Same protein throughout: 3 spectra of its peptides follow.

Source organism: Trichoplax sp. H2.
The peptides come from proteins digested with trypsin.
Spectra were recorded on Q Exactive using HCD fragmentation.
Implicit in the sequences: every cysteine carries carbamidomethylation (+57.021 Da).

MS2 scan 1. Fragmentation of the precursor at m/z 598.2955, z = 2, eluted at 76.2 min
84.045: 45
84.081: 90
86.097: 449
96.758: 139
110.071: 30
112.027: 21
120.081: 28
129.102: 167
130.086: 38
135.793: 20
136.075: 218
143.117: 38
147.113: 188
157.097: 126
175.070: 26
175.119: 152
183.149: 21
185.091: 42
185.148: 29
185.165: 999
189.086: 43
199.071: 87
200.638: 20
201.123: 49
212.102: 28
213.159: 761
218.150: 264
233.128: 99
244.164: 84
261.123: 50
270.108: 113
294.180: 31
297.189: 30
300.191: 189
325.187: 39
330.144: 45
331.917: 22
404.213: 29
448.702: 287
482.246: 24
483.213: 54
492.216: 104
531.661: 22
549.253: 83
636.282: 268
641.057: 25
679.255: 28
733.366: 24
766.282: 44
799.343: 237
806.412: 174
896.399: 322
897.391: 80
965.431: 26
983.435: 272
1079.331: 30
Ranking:
  VLSPYSSEDAK [confident]
Peaks accounted for: 185.17 (a(2)), 213.16 (b(2)), 86.10 (imm L/I), 896.40 (y(8)), 448.70 (y(8)(2+)), 983.44 (y(9)), 636.28 (y(6)), 218.15 (y(2)), 799.34 (y(7)), 136.08 (imm Y), 300.19 (b(3)), 147.11 (y(1)), 129.10 (y(1)-H2O), 157.10 (SP-CO internal), 492.22 (y(9)(2+)), 233.13 (PY-CO internal), 84.08 (imm K-NH3), 549.25 (y(5)), 483.21 (y(9)-H2O(2+)), 261.12 (PY internal), 201.12 (y(2)-NH3), 84.05 (imm E-H2O), 185.09 (SP internal), 130.09 (y(1)-NH3), 679.26 (PYSSED internal), 175.07 (SS internal), 965.43 (y(9)-H2O)

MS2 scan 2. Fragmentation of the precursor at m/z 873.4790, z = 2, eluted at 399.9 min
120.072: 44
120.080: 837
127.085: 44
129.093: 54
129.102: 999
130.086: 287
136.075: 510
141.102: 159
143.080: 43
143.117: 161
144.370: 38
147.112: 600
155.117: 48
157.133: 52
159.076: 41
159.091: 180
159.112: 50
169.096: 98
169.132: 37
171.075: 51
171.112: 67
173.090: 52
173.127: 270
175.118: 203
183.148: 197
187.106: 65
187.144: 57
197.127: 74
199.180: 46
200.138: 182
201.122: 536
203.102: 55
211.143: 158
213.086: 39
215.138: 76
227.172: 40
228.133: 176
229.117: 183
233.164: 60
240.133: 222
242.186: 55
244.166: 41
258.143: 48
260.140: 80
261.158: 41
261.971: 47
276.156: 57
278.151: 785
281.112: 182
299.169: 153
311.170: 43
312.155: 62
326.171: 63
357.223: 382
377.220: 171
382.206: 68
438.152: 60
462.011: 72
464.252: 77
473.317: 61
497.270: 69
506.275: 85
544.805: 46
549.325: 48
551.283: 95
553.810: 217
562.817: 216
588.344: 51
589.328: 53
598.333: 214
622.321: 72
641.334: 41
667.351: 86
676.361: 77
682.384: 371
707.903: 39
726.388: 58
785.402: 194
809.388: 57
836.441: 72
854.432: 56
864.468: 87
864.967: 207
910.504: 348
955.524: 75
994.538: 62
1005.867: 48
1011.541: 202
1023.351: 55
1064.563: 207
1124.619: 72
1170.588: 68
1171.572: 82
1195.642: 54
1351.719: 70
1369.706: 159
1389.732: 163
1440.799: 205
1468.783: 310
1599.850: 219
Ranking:
  SIRPLDIDTIASSVMK [confident]
Peaks accounted for: 129.10 (y(1)-H2O), 278.15 (y(2)), 147.11 (y(1)), 201.12 (b(2)), 357.22 (b(3)), 682.38 (b(6)), 910.50 (b(8)), 1468.78 (b(14)), 130.09 (y(1)-NH3), 173.13 (a(2)), 1599.85 (b(15)), 553.81 (b(10)-H2O(2+)), 562.82 (b(10)(2+)), 598.33 (b(11)(2+)), 864.97 (parent-NH3(2+)), 1064.56 (y(10)), 1440.80 (a(14)), 1011.54 (b(9)), 183.15 (PL-CO internal), 229.12 (LD internal), 377.22 (y(3)), 1389.73 (y(13)), 211.14 (PL internal), 169.10 (SV-H2O internal), 551.28 (y(5)), 864.47 (parent-H2O(2+)), 506.28 (b(9)(2+)), 260.14 (y(2)-H2O), 676.36 (b(13)-H2O(2+)), 464.25 (y(4)), 215.14 (TI internal), 197.13 (TI-H2O internal), 1124.62 (b(10)), 622.32 (y(6)), 1351.72 (b(13)-H2O), 497.27 (b(9)-H2O(2+)), 187.11 (SV internal), 326.17 (PLD internal), 726.39 (b(14)-NH3(2+)), 187.14 (TI-CO internal), 589.33 (b(11)-H2O(2+)), 159.11 (SV-CO internal), 159.08 (AS internal)

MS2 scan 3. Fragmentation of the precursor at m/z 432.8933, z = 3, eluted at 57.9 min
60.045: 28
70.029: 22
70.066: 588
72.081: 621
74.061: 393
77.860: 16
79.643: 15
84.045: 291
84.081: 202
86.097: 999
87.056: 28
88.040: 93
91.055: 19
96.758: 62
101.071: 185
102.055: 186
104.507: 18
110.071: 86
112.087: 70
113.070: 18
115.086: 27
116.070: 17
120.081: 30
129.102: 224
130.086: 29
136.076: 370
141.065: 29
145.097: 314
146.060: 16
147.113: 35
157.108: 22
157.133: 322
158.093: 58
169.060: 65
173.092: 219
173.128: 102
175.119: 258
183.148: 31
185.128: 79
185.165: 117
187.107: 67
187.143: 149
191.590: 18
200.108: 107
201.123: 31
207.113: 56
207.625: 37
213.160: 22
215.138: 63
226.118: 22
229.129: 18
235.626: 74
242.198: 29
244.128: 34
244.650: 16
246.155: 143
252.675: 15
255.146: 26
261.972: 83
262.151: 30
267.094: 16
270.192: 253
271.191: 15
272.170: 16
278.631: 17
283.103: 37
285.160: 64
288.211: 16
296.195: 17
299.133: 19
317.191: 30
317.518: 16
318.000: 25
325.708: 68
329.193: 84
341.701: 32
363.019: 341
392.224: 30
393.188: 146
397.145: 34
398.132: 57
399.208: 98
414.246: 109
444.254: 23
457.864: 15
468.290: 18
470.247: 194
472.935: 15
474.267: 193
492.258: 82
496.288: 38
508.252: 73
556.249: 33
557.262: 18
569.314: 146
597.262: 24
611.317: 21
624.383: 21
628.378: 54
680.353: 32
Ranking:
  QGNDVTLVAHSR [confident]
Peaks accounted for: 86.10 (imm L/I), 72.08 (imm V), 74.06 (imm T), 84.05 (imm Q-NH3), 175.12 (y(1)), 470.25 (y(4)), 101.07 (a(1)), 569.31 (y(5)), 200.11 (y(3)(2+)), 399.21 (y(3)), 88.04 (imm D), 110.07 (imm H), 235.63 (y(4)(2+)), 112.09 (imm R-NH3), 169.06 (b(2)-NH3), 285.16 (y(5)(2+)), 158.09 (a(2)), 398.13 (b(4)-NH3), 283.10 (b(3)-NH3), 397.15 (b(4)-H2O), 341.70 (y(6)(2+)), 262.15 (y(2)), 392.22 (y(7)(2+)), 87.06 (imm N), 60.05 (imm S), 597.26 (b(6)-H2O), 157.11 (y(1)-H2O)
Another precursor seems to contribute: RLPEDEYM(ox)AR/3 at m/z 432.54, with 246.16 (y(2)), 270.19 (b(2)), 393.19 (y(3)), 496.29 (b(4)), 556.25 (y(4)), 611.32 (b(5))

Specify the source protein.
Pyruvate dehydrogenase E1 component subunit beta (TRIADDRAFT_37016, B3RI95, Trichoplax adhaerens).

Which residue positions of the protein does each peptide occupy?
VLSPYSSEDAK (132-142), QGNDVTLVAHSR (191-202), SIRPLDIDTIASSVMK (229-244).

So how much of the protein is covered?
Of 319 residues, they cover 39 (12%).